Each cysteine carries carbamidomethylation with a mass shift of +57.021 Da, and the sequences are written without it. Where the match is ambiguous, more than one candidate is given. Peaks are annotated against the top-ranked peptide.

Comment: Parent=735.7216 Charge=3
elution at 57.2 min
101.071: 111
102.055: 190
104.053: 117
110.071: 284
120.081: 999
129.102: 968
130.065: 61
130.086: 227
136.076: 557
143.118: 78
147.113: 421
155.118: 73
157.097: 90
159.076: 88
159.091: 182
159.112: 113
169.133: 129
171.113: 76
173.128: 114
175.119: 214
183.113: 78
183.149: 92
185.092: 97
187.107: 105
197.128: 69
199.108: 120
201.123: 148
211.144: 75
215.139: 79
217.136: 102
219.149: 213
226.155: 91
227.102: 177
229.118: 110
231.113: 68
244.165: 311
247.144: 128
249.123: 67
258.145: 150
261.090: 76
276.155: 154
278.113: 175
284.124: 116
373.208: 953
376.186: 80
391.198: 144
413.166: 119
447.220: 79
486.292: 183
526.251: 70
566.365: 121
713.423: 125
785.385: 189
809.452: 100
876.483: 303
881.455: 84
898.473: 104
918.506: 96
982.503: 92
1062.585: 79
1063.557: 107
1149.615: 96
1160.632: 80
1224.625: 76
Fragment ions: 147.113 y1 +K; 276.155 y2 +E; 373.208 y3 +P; 187.107 y3++; 486.292 y4 +L; 713.423 y6 +NL; 876.483 y7 +Y; 1062.585 y9 +SV; 1149.615 y10 +S; 785.385 b7; 898.473 b8 +L; 129.102 y1-H2O; 130.086 y1-NH3; 258.145 y2-H2O; 217.136 a2; 284.124 int(PDA); 391.198 int(YNL); 413.166 int(PDAE); 526.251 int(PDAEL); 102.055 Imm-E; 104.053 Imm-M; 136.076 Imm-Y
Rank 1: LMKPDAELSASSVYNLLPEK, high, 99%
Chemical formula: C98H161N23O32S | Bonds covered: 10 of 19 | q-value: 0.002 | Protein: Alpha-2-macroglobulin (A2M, P01023) | Specificity: one end was not made by the enzyme | Stretches of unproven order: L1-E7, S9-A10, S12-V13, N15-L16

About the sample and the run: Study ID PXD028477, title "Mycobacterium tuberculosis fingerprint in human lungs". The study's record names Homo sapiens and Mycobacterium tuberculosis H37Rv. EBC lyophilised; 35 µg protein in 5% SDS, TCEP/chloroacetamide, S-Trap trypsin digestion; nanoLC C18 50 cm, 60 min gradient, Q Exactive HF-X DDA top12 HCD; Mascot search against human and M. tuberculosis H37Rv. The sample: material: exhaled breath condensate; extract: total protein, trypsin digest. Digestion protease: trypsin. The instrument used was Q Exactive HF-X.